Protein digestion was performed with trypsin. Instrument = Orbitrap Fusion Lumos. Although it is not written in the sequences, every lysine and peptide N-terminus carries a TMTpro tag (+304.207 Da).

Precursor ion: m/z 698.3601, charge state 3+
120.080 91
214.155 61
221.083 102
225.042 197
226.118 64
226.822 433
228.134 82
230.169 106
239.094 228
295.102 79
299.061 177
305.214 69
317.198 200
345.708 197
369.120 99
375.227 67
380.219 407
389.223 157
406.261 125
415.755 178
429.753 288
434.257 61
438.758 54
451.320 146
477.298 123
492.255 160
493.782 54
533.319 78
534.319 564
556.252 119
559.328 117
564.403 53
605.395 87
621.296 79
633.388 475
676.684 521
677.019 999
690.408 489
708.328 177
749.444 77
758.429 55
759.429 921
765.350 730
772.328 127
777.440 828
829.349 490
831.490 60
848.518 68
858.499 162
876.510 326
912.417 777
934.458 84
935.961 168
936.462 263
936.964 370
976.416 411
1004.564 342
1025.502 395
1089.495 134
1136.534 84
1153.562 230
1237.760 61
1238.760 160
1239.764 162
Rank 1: TAGVGSVQLFGSEYAM(+15.99)R
Conf.: 0.99
Modifications: oxidation on M16 | Elemental formula: C85[13C]7H146N22[15N]2O29S | Monoisotopic mass: 2092.0584 Da | Intensity explained: 57% | Backbone bonds with an ion: 12 of 16 | Observed mass: 2092.058 Da | Order not shown by the fragments: S12-E13, Y14-R17
Ions assigned: 759.43 [b6-H2O], 777.44 [b6], 912.42 [y8-CH4SO], 765.35 [y7-CH4SO], 534.32 [b3], 829.35 [y7], 690.41 [b5], 633.39 [b4], 976.42 [y8], 1025.50 [y9-CH4SO], 1004.56 [b8], 876.51 [b7], 1153.56 [y10-CH4SO], 708.33 [y6-CH4SO], 858.50 [b7-H2O], 492.26 [y4-CH4SO], 1089.50 [y9], 772.33 [y6], 406.26 [b1], 477.30 [b2], 556.25 [y4], 120.08 [Imm-F], 605.40 [a4], 228.13 [int. AGV], 621.30 [y5-CH4SO], 749.44 [a6], 305.21 [tag ion], 848.52 [a7]